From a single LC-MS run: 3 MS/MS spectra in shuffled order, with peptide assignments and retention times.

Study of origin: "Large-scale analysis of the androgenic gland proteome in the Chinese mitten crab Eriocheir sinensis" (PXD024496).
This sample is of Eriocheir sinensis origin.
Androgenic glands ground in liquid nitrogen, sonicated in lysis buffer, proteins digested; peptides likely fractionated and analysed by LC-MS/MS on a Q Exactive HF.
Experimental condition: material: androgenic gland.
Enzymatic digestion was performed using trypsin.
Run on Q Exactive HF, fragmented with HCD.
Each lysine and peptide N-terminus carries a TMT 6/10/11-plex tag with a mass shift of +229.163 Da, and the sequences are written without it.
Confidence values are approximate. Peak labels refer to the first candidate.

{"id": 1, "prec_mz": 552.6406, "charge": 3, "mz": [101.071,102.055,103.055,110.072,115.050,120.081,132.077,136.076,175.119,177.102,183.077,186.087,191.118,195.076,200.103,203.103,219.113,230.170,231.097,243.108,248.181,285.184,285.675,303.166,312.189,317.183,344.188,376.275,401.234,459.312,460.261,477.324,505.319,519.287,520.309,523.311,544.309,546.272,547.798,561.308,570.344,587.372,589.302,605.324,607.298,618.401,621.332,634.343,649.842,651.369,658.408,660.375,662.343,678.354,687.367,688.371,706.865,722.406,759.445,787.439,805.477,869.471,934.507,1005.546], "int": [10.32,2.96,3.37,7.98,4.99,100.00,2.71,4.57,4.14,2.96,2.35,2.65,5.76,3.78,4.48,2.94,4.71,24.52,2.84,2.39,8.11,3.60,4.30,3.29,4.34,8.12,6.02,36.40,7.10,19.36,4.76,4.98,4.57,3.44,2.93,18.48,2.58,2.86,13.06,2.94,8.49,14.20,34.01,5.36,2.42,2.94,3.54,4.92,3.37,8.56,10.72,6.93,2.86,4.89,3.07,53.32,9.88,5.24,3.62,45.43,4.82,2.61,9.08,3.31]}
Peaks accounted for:
101.071 → immonium Q
102.055 → immonium E
120.081 → immonium F
191.118 → int. FA-CO
200.103 → int. AQ
219.113 → int. FA
230.170 → whole tag
376.275 → y1
459.312 → y2-CH4SO
460.261 → b2
523.311 → y2
561.308 → a3
587.372 → y3-CH4SO
589.302 → b3
634.343 → y3-NH3
651.369 → y3
658.408 → y4-CH4SO
660.375 → a4
688.371 → b4
722.406 → y4
759.445 → a5
787.439 → b5
805.477 → y5-CH4SO
869.471 → y5
934.507 → b6
1005.546 → b7
Interpretation: TEEVVFAQM[Oxidation]K (99%)
RT: 34.4 min

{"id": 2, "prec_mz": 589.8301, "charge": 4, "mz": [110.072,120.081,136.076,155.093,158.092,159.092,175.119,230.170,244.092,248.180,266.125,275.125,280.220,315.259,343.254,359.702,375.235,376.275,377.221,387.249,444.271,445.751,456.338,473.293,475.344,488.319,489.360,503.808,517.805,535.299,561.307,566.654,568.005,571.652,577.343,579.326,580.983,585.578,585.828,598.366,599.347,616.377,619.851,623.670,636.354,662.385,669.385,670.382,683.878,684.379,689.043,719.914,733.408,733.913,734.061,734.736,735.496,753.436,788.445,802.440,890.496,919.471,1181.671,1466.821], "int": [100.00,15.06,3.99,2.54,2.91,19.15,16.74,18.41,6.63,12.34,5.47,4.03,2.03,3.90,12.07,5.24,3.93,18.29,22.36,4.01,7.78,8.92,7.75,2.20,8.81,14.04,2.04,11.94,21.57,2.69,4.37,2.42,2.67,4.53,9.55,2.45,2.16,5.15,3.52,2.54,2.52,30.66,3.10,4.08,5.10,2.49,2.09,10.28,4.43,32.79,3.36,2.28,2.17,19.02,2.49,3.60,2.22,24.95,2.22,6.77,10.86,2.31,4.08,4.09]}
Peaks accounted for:
110.072 → immonium H
120.081 → immonium F
158.092 → y1-NH3
159.092 → immonium W
175.119 → y1
230.170 → whole tag
244.092 → int. EN
266.125 → int. HQ
275.125 → int. HH
375.235 → y3
377.221 → y6++
387.249 → b3++
444.271 → b4++
445.751 → y7++
488.319 → y4
517.805 → b5++
535.299 → b9+++
580.983 → b10+++
585.578 → prec-NH3++++
585.828 → prec-NH3++++ iso1
598.366 → y5-H2O
599.347 → y5-NH3
616.377 → y5
623.670 → b11+++
684.379 → b7++
733.913 → b8++
753.436 → y6
802.440 → b9++
890.496 → y7
1181.671 → b6
1466.821 → b8
Interpretation: KGENFFWVHHQLTVR (99%)
RT: 34.6 min

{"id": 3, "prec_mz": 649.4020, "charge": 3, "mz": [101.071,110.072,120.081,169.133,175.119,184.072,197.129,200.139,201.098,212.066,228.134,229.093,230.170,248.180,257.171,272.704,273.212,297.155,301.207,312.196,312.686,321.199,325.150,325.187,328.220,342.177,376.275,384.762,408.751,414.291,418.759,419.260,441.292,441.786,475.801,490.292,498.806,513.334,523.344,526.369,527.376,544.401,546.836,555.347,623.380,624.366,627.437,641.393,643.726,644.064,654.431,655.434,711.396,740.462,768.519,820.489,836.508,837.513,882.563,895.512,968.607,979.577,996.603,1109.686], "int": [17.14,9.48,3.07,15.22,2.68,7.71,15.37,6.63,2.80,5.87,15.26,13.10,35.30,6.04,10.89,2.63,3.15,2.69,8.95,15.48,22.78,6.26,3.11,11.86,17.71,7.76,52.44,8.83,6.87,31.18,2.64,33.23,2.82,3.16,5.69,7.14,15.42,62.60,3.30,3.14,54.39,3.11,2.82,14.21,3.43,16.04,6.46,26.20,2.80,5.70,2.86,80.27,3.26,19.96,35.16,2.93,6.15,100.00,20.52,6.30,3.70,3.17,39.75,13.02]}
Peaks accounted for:
101.071 → immonium Q
110.072 → immonium H
169.133 → int. PV-CO
197.129 → int. PV
200.139 → int. LN-CO
201.098 → int. NN-CO
228.134 → int. LN
229.093 → int. NN
230.170 → whole tag
257.171 → y2++
273.212 → a1
301.207 → b1
312.686 → y3-NH3++
321.199 → y3++
325.187 → int. NLP
342.177 → int. LNN
376.275 → y1
414.291 → b2
419.260 → y5++
475.801 → y6++
513.334 → y2
527.376 → b3
623.380 → y3-H2O
624.366 → y3-NH3
627.437 → a4
641.393 → y3
643.726 → prec-NH3+++
644.064 → prec-NH3+++ iso1
655.434 → b4
740.462 → y4
768.519 → b5
820.489 → y5-NH3
837.513 → y5
882.563 → b6
968.607 → a7
979.577 → b7-NH3
996.603 → b7
1109.686 → b8
Interpretation: AILQLNNLPVQHK (99%)
RT: 44.0 min